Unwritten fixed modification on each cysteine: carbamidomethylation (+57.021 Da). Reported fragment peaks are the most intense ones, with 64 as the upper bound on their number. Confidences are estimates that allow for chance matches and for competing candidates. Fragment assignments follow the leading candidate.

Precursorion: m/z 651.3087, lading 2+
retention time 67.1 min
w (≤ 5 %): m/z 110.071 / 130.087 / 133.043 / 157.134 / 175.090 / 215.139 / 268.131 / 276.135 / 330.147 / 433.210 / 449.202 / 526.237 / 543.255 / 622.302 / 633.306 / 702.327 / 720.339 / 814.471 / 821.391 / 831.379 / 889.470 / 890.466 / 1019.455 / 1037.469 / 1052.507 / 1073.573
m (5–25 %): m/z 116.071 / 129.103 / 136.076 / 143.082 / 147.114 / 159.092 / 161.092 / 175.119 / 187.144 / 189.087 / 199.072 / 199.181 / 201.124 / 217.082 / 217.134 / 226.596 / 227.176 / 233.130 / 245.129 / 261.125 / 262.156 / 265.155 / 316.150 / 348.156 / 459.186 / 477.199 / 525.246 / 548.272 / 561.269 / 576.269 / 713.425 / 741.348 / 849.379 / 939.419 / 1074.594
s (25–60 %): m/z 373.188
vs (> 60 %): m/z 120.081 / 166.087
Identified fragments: 166.087 (y1 +F), 265.155 (y2 +V), 741.348 (y6), 189.087 (b2 +ST), 433.210 (b4 +PF), 561.269 (b5 +Q), 821.391 (b7 +PY), 1037.469 (b9 +SE), 268.131 (b3-H2O), 543.255 (b5-H2O), 1019.455 (b9-H2O), 161.092 (a2), 199.072 (int(SE-H2O)), 217.082 (int(SE)), 217.134 (int(PF-CO)), 233.130 (int(PY-CO)), 245.129 (int(PF)), 261.125 (int(PY)), 276.135 (int(FQ)), 316.150 (int(SEV)), 330.147 (int(PYS-H2O)), 348.156 (int(PYS)), 373.188 (int(PFQ)), 477.199 (int(PYSE)), 576.269 (int(PYSEV)), 633.306 (int(PFQPY)), 720.339 (int(PFQPYS)), 120.081 (imm F), 136.076 (imm Y)
Rank 1: STPFQPYSEVF
ID confidence: 0.99
Competing matches: none
Modifications: none; Molecular formula: C62H84N12O19; Mass error: +4.1 ppm; Bonds covered: 6 of 10; Neutral mass: 1300.603 Da; Specificity: one end was not made by the enzyme; Order not fixed by the main ion series: S1-T2, P3-F4, P6-Y7, S8-E9

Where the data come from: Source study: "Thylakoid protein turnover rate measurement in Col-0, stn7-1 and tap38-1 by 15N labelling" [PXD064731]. This one is from Arabidopsis thaliana. Thylakoid proteins reduced (TCEP), alkylated (iodoacetamide), trypsin in-solution digest, C18 desalting; nano-LC (Ultimate 3000, PepMap C18) on Orbitrap Exploris 240 with a long acetonitrile gradient; 15N metabolic labelling for turnover. Sample conditions: strain: Col-0; genotype: wild type; treatment: 15N metabolic labelling. Digestion: trypsin. Run on Orbitrap Exploris 240, fragmented with HCD.